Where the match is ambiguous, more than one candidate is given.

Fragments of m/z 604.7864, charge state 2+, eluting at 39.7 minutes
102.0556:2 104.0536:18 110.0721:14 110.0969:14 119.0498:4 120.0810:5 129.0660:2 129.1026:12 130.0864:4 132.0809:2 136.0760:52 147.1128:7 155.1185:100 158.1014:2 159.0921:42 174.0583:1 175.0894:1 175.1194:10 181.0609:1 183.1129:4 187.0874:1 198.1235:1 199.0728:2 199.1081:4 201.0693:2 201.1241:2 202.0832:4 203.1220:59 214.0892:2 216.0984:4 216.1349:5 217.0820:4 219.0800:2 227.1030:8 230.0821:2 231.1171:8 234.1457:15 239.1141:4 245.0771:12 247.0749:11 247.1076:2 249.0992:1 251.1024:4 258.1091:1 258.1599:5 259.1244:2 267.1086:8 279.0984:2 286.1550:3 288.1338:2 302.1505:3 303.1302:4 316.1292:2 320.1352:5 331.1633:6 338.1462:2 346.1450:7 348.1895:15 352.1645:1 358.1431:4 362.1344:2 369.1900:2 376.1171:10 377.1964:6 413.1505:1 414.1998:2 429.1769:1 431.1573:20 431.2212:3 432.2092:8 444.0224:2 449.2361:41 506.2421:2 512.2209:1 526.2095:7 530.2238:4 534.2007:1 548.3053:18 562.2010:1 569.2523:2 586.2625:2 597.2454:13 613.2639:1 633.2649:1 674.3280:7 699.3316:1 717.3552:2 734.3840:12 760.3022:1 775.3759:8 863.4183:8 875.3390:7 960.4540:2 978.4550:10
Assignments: 147.11 y1 +K; 234.15 y2 +S; 348.19 y3 +N; 449.24 y4 +T; 548.31 y5 +V; 734.38 y6 +W; 978.46 y8 +DE; 231.12 b2 +VM; 346.15 b3 +D; 129.10 y1-H2O; 130.09 y1-NH3; 216.13 y2-H2O; 331.16 y3-NH3; 431.22 y4-H2O; 717.36 y6-NH3; 960.45 y8-H2O; 203.12 a2; 303.13 TNS internal; 376.12 MDE internal; 431.16 DEW internal; 530.22 DEWV internal; 562.20 MDEW internal; 102.06 imm. E; 104.05 imm. M; 159.09 imm. W
Ranking:
#1 VMDEWVTNSK [0.99]
Mods: none; Explained intensity: 44%; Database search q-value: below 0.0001; From protein: Ketosynthase family 3 (KS3) domain-containing protein (HMPREF9195_00727, A0AA87NND1); Residues: 36-45; Measured neutral mass: 1207.558 Da; Order not fixed by the main ion series: V1-M2
Likely also present: HEAGMAYDYTAPEMAR, charge 3, m/z 604.93; its peaks: 175.12 y1; 267.11 b2; 338.15 b3; 377.20 y3; 506.24 y4; 526.21 b5; 597.25 b6; 674.33 y6; 775.38 y7; 875.34 b8

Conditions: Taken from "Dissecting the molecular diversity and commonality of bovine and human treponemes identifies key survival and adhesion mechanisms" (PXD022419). Experimental condition: material: cell pellet. Proteins were cut into peptides with trypsin. Instrument | Q Exactive.